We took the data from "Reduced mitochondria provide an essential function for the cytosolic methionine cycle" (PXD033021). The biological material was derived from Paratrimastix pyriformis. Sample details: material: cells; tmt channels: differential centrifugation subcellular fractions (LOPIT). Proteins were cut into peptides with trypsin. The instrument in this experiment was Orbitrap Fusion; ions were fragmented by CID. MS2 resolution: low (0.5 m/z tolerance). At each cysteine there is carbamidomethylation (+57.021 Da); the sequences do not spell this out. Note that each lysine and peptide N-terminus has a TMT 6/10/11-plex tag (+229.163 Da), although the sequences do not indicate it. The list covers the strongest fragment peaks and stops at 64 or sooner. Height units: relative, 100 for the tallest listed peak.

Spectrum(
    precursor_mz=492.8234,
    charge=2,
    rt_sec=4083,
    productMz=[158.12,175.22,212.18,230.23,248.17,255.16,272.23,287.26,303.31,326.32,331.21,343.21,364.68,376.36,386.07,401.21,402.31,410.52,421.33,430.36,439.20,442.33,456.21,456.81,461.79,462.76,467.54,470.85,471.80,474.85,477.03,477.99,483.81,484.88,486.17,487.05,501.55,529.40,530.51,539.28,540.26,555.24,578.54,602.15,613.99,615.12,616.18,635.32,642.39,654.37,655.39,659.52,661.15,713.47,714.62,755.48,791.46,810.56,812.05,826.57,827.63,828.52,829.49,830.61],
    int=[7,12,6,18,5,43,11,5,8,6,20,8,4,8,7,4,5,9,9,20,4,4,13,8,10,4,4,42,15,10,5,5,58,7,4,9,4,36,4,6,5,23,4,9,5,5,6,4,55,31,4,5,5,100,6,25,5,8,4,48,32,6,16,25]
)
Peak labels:
175.22	y1
272.23	y2
343.21	y3
456.21	y4
555.24	y5
654.37	y6
331.21	b1
430.36	b2
529.40	b3
642.39	b4
713.47	b5
810.56	b6
158.12	y1-NH3
255.16	y2-NH3
439.20	y4-NH3
303.31	a1
402.31	a2
483.81	prec-H2O^2
530.51	b3 13C
655.39	y6 13C
714.62	b5 13C
Peptide call: TVVLAPR
Confidence: 0.99
Not ruled out: nothing close
Mods: only the fixed ones
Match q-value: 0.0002
Species: Paratrimastix pyriformis
Residues whose order the peaks leave open: none